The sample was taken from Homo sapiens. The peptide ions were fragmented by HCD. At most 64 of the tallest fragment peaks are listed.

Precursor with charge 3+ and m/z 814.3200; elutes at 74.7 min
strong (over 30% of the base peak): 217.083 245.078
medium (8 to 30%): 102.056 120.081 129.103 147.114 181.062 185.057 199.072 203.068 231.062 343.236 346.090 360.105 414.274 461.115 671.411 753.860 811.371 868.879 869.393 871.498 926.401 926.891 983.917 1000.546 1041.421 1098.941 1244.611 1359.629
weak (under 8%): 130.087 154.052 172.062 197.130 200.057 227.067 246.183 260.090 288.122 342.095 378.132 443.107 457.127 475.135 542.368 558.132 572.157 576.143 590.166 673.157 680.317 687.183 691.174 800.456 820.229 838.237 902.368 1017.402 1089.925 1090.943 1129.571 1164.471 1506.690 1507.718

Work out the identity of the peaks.
147.114 = y1 +K, 246.183 = y2 +V, 343.236 = y3 +P, 414.274 = y4 +A, 542.368 = y5 +K, 671.411 = y6 +E, 800.456 = y7 +E, 871.498 = y8 +A, 1000.546 = y9 +E, 1129.571 = y10 +E, 1244.611 = y11 +D, 1359.629 = y12 +D, 680.317 = y12++, 1506.690 = y13 +F, 753.860 = y13++, 811.371 = y14++ +D, 868.879 = y15++ +D, 926.401 = y16++ +D, 983.917 = y17++ +D, 1041.421 = y18++ +D, 1098.941 = y19++ +D, 245.078 = b2 +DE, 360.105 = b3 +D, 475.135 = b4 +D, 590.166 = b5 +D, 820.229 = b7 +DD, 129.103 = y1-H2O, 130.087 = y1-NH3, 1089.925 = y19-H2O++, 227.067 = b2-H2O, 342.095 = b3-H2O, 457.127 = b4-H2O, 572.157 = b5-H2O, 687.183 = b6-H2O, 217.083 = a2, 197.130 = internal PV, 203.068 = internal DD-CO, 231.062 = internal DD, 346.090 = internal DDD, 378.132 = internal DDF, 461.115 = internal DDDD, 102.056 = imm E, 120.081 = imm F

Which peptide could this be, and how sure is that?
DEDDDDDDFDDEEAEEKAPVK, probability 0.99

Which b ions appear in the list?
b2, b3, b4, b5 and b7.

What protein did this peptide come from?
Nucleophosmin (NPM1, P06748), residues 173 to 193.

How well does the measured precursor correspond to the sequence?
The theoretical value, m/z 814.3139, yields a relative error of +7.5 ppm.

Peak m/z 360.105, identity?
m/z 360.105 is assigned as b3, that is, the first 3 residues (DED), charge 1+.